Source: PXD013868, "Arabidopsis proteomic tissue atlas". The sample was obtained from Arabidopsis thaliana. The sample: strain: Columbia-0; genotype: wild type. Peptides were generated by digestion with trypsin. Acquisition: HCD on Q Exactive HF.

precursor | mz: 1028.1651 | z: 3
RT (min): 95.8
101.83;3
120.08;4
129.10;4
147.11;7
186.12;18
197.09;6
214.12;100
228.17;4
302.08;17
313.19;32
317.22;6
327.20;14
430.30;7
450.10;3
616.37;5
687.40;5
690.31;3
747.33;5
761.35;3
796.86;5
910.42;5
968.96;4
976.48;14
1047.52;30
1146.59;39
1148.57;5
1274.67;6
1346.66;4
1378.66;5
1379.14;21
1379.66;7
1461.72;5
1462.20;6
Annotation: [(147.11, "y1"), (317.22, "y3"), (430.30, "y4"), (616.37, "y6"), (687.40, "y7"), (976.48, "y9"), (1047.52, "y10"), (1146.59, "y11"), (1378.66, "y27^2"), (214.12, "b2"), (327.20, "b3"), (968.96, "b19^2"), (129.10, "y1-18"), (228.17, "y2-18"), (1346.66, "y27-64^2"), (197.09, "b2-17"), (910.42, "b18-18^2"), (186.12, "a2")]
Peptide: VNIPNGDM[Oxidation]VGHTGDIEATVVAC[Carbamidomethyl]EAADLAVK
Estimated probability: 90%
Precursor mass error: -0.4 ppm; Cleavages seen: 10 of 29; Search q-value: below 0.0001; From protein: 2,3-bisphosphoglycerate-independent phosphoglycerate mutase 1 (PGM1, O04499); Protein positions: 423-452; Organism: Arabidopsis thaliana; Residues whose order the peaks leave open: V1-N2, P4-V19, C22-E23, A25-D26, A28-V29